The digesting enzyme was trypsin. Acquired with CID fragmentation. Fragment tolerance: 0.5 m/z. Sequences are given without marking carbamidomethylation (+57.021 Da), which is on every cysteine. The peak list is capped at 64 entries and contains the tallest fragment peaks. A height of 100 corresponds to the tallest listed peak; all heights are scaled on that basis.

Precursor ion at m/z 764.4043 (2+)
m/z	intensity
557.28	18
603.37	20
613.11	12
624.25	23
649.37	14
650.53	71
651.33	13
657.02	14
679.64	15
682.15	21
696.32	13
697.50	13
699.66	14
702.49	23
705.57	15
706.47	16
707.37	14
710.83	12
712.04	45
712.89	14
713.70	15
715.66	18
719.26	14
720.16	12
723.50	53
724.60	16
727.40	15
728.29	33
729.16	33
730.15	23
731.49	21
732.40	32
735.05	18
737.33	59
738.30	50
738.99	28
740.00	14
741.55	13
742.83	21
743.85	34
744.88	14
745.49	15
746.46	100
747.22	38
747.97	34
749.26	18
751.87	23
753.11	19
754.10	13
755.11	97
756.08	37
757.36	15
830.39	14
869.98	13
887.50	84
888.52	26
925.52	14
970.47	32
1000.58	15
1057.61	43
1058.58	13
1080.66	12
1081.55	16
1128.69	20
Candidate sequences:
- LGNDAGIGQVVEVEK (prob. 99%)
PTMs: none; Calculated mass: 1526.7940 Da; Precursor mass error: +0.0 ppm; Explained intensity: 24%
Peak assignments:
- 603.37: y5
- 624.25: b7-NH3
- 702.49: y6
- 755.11: prec-H2O 2+
- 830.39: y7
- 887.50: y8
- 888.52: y8 isotope
- 925.52: b10
- 1000.58: y9
- 1057.61: y10
- 1058.58: y10 isotope
- 1128.69: y11